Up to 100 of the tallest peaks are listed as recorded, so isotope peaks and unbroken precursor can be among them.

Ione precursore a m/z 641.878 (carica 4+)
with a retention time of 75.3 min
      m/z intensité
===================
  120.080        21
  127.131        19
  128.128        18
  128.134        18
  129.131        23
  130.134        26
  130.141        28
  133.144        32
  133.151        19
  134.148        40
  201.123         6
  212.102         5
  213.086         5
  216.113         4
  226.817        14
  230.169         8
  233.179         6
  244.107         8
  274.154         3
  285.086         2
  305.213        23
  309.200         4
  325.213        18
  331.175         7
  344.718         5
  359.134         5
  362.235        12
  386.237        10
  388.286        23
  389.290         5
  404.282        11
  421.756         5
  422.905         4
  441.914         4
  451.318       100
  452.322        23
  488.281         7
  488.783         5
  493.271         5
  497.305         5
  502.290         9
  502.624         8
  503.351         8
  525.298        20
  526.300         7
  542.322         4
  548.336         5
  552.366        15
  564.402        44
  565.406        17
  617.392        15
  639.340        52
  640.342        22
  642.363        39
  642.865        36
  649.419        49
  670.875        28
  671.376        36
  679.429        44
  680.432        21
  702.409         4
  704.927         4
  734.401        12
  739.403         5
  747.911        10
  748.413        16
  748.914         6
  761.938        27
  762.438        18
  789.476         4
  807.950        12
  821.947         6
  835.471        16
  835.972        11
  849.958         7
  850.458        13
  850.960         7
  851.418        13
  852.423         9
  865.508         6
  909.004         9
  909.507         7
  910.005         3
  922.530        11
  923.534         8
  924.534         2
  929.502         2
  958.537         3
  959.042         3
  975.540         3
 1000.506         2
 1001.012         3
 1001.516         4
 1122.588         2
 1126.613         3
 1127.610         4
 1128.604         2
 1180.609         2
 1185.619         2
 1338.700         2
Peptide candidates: {"[+304.2071]-VVNATADK[+304.2071]DFFVPTK[+304.2071]": "99%"}
Modified residues: a TMTpro tag on the N-terminus, a TMTpro tag on K8 and a TMTpro tag on K15
Calculated monoisotopic mass: 2563.4832 Da
Cleavages seen: 11 of 14
Observed mass: 2563.483 Da
Fragment ions:
451.318: y1
552.366: y2
649.419: y3
325.213: y3²⁺
404.282: b1
503.351: b2
617.392: b3
789.476: b5
975.540: b7
761.938: b9²⁺
835.471: b10²⁺
909.004: b11²⁺
958.537: b12²⁺
734.401: ADK[+304.2071]D internal
120.080: imm F
305.213: cleaved tag
127.131: tag reporter
128.128: tag reporter
128.134: tag reporter
129.131: tag reporter
130.134: tag reporter
130.141: tag reporter
133.144: tag reporter
133.151: tag reporter
134.148: tag reporter
452.322: y1 M+1
762.438: b9²⁺ M+1
835.972: b10²⁺ M+1
909.507: b11²⁺ M+1
910.005: b11²⁺ M+2
959.042: b12²⁺ M+1

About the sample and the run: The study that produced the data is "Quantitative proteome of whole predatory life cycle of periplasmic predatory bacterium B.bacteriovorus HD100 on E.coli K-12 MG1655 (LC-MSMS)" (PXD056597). Sample origin: Bdellovibrio bacteriovorus HD100. Sample details: strain: HD100 and K-12 MG1655; material: cell pellet; genotype: wild type; medium: Ca/HEPES buffer. The peptides result from digestion with trypsin. Data were collected on Orbitrap Fusion Lumos.